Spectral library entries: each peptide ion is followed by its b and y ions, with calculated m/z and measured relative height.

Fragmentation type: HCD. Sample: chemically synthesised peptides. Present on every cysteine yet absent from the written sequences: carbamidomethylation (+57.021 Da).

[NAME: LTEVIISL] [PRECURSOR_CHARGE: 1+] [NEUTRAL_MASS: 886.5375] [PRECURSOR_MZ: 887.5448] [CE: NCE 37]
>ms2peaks
(132.102 3) <y1>
(215.139 48) <b2>
(219.134 18) <y2>
(344.182 100) <b3>
(443.250 75) <b4>
(556.334 7) <b5>
//

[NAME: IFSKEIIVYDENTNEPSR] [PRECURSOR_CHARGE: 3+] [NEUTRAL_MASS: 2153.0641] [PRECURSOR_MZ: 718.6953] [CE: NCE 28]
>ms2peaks
(175.119 44) <y1>
(261.160 14) <b2>
(359.204 87) <y3>
(488.246 39) <y4>
(602.289 84) <y5>
(605.329 32) <b5>
(612.760 10) <y10++>
(703.337 54) <y6>
(831.497 100) <b7>
(930.566 83) <b8>
(946.422 40) <y8>
(947.463 31) <y16++>
(1061.449 62) <y9>
(1208.656 11) <b10>
(1224.513 49) <y10>
//

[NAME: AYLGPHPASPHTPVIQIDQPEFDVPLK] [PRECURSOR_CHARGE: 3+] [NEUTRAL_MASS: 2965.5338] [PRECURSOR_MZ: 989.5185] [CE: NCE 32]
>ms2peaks
(147.113 20) <y1>
(235.108 18) <b2>
(260.197 11) <y2>
(348.192 3) <b3>
(357.250 100) <y3>
(447.727 2) <b9++>
(456.318 32) <y4>
(472.758 3) <y8++>
(496.253 2) <b10++>
(502.266 2) <b5>
(564.783 27) <b11++>
(571.345 6) <y5>
(594.301 3) <y10++>
(615.307 42) <b12++>
(639.325 28) <b6>
(663.833 10) <b13++>
(713.367 31) <b14++>
(718.413 7) <y6>
(736.378 3) <b7>
(769.909 15) <b15++>
(807.415 9) <b8>
(833.939 21) <b16++>
(847.456 3) <y7>
(869.475 6) <y15++>
(890.481 7) <b17++>
(894.447 22) <b9>
(944.509 37) <y8>
(947.994 11) <b18++>
(988.528 1) <y17++>
(991.500 2) <b10>
(1012.023 11) <b19++>
(1072.567 9) <y9>
(1125.071 2) <b21++>
(1128.558 17) <b11>
(1164.615 3) <y21++>
(1187.594 22) <y10>
(1229.606 23) <b12>
(1233.145 1) <y22++>
(1256.119 6) <b23++>
(1300.678 14) <y11>
(1305.653 2) <b24++>
(1410.721 2) <b26++>
(1425.727 3) <b14>
(1428.737 11) <y12>
(1538.811 2) <b15>
(1541.821 9) <y13>
(1640.889 2) <y14>
(1666.870 2) <b16>
(1737.942 9) <y15>
//

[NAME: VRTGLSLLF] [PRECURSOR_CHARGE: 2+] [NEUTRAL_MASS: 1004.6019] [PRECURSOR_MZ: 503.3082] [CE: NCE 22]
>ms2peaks
(166.086 48) <y1>
(256.177 1) <b2>
(279.170 24) <y2>
(307.685 1) <b6++>
(357.224 1) <b3>
(364.227 21) <b7++>
(392.254 1) <y3>
(414.246 1) <b4>
(420.769 28) <b8++>
(479.286 1) <y4>
(527.330 4) <b5>
(614.362 8) <b6>
(727.446 100) <b7>
(750.440 1) <y7>
(840.530 69) <b8>
//

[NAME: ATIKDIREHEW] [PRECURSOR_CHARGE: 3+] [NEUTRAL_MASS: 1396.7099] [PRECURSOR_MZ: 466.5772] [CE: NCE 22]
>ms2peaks
(173.092 2) <b2>
(205.097 5) <y1>
(334.140 1) <y2>
(414.271 1) <b4>
(435.217 100) <y6++>
(492.730 1) <y7++>
(529.298 42) <b5>
(532.796 12) <b9++>
(556.778 6) <y8++>
(597.317 18) <b10++>
(613.320 12) <y9++>
(663.844 3) <y10++>
//

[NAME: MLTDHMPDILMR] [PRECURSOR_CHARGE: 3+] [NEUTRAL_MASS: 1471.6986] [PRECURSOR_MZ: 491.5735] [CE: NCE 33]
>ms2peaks
(175.119 16) <y1>
(245.132 9) <b2>
(299.636 1) <b5++>
(306.159 6) <y2>
(372.707 8) <y6++>
(419.243 12) <y3>
(506.757 14) <y8++>
(532.328 26) <y4>
(564.270 5) <y9++>
(598.265 12) <b5>
(614.794 17) <y10++>
(647.354 9) <y5>
(671.336 15) <y11++>
(729.306 3) <b6>
(744.407 100) <y6>
(875.448 25) <y7>
(941.386 1) <b8>
(1012.507 3) <y8>
(1127.534 2) <y9>
//

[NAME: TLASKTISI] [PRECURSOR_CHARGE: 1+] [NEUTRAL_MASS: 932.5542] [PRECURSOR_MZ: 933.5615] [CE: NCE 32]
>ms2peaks
(215.139 54) <b2>
(219.134 6) <y2>
(286.176 40) <b3>
(373.208 30) <b4>
(501.303 39) <b5>
(561.361 16) <y5>
(602.351 100) <b6>
(648.393 17) <y6>
(715.435 29) <b7>
(719.430 8) <y7>
(802.467 7) <b8>
//

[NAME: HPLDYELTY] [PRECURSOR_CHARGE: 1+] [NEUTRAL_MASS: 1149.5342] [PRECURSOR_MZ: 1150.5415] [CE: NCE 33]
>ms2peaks
(235.119 100) <b2>
(348.203 16) <b3>
(463.230 22) <b4>
(626.293 17) <b5>
(755.336 24) <b6>
(868.420 20) <b7>
(969.468 23) <b8>
(1013.483 5) <y8>
//

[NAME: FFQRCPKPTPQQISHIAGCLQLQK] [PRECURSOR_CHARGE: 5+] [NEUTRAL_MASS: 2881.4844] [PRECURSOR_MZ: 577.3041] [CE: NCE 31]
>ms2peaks
(147.113 43) <y1>
(275.171 21) <y2>
(295.144 15) <b2>
(370.171 8) <b5++>
(388.199 7) <b9+++>
(388.255 59) <y3>
(463.236 37) <b11+++>
(482.745 8) <b7++>
(505.922 15) <b12+++>
(516.314 50) <y4>
(531.271 16) <b8++>
(581.795 100) <b9++>
(584.319 12) <y10++>
(618.314 32) <b15+++>
(627.835 21) <y11++>
(629.398 24) <y5>
(640.344 8) <y17+++>
(656.009 29) <b16+++>
(679.688 20) <b17+++>
(684.377 28) <y12++>
(694.351 34) <b11++>
(698.695 54) <b18+++>
(748.406 24) <y13++>
(752.038 31) <b19+++>
(758.380 16) <b12++>
(812.435 12) <y14++>
(832.419 11) <b21+++>
(846.450 11) <y7>
(858.438 13) <b14++>
(917.487 30) <y8>
(926.967 22) <b15++>
(964.482 13) <b7>
//

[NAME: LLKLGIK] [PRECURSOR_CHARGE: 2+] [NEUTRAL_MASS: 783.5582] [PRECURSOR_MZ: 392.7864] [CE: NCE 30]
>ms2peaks
(147.113 18) <y1>
(227.175 10) <b2>
(260.197 4) <y2>
(279.702 4) <y5++>
(317.218 19) <y3>
(336.244 12) <y6++>
(355.270 2) <b3>
(430.302 39) <y4>
(468.354 3) <b4>
(525.376 11) <b5>
(558.397 100) <y5>
(638.460 4) <b6>
(671.481 66) <y6>
//

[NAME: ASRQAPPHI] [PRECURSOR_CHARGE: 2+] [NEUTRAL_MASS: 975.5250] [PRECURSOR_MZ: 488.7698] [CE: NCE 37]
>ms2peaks
(257.640 12) <b5++>
(269.161 10) <y2>
(306.167 100) <b6++>
(315.178 7) <b3>
(354.693 17) <b7++>
(366.214 7) <y3>
(409.735 8) <y7++>
(423.222 6) <b8++>
(443.236 13) <b4>
(463.266 10) <y4>
(514.273 67) <b5>
(611.326 14) <b6>
(708.379 3) <b7>
(845.438 4) <b8>
//

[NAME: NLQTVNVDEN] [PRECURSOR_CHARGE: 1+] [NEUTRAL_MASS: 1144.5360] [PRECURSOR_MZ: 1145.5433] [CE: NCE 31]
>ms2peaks
(133.061 12) <y1>
(228.134 51) <b2>
(262.103 7) <y2>
(356.193 100) <b3>
(377.130 25) <y3>
(457.241 72) <b4>
(476.199 7) <y4>
(556.309 22) <b5>
(590.242 13) <y5>
(670.352 15) <b6>
(689.310 3) <y6>
(769.420 30) <b7>
(790.358 3) <y7>
//

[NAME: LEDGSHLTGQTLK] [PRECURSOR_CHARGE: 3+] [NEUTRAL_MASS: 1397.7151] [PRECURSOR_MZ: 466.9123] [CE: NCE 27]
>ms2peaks
(147.113 6) <y1>
(243.134 18) <b2>
(260.197 3) <y2>
(320.140 2) <b6++>
(358.161 1) <b3>
(361.245 2) <y3>
(376.682 1) <b7++>
(380.732 1) <y7++>
(427.206 1) <b8++>
(449.261 9) <y8++>
(455.717 1) <b9++>
(492.777 3) <y9++>
(519.746 1) <b10++>
(521.288 21) <y10++>
(546.325 6) <y5>
(578.801 100) <y11++>
(626.812 1) <b12++>
(639.273 4) <b6>
(643.323 67) <y12++>
(647.372 16) <y6>
(752.357 1) <b7>
(760.456 7) <y7>
(853.405 1) <b8>
(897.515 1) <y8>
(984.547 1) <y9>
(1038.485 1) <b10>
(1041.569 1) <y10>
(1139.533 1) <b11>
//